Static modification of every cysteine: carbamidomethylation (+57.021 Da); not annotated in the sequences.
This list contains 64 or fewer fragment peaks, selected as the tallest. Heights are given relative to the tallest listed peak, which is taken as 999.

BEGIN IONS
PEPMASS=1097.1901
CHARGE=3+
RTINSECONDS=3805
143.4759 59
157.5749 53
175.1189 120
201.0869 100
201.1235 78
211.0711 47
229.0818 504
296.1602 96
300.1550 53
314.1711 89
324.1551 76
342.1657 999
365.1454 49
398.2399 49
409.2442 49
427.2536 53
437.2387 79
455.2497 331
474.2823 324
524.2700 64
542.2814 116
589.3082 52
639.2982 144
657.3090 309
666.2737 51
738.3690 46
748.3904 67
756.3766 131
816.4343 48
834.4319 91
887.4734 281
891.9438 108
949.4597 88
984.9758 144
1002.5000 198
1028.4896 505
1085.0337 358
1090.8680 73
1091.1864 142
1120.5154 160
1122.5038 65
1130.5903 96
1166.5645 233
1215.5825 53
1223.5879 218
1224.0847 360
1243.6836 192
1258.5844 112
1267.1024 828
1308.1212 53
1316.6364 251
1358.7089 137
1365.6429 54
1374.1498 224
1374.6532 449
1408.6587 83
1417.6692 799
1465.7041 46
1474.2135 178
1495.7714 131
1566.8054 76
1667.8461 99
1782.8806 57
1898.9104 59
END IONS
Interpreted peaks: none
Candidate: no peptide assigned

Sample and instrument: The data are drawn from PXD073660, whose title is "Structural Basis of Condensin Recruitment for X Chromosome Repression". The origin of the sample is Caenorhabditis elegans. Recorded for this sample: treatment: BS3 cross-linking; dose: 0.5 mM BS3; extract: in-gel trypsin digest of cross-linked bands. Enzyme: trypsin. Recorded on Orbitrap Ascend.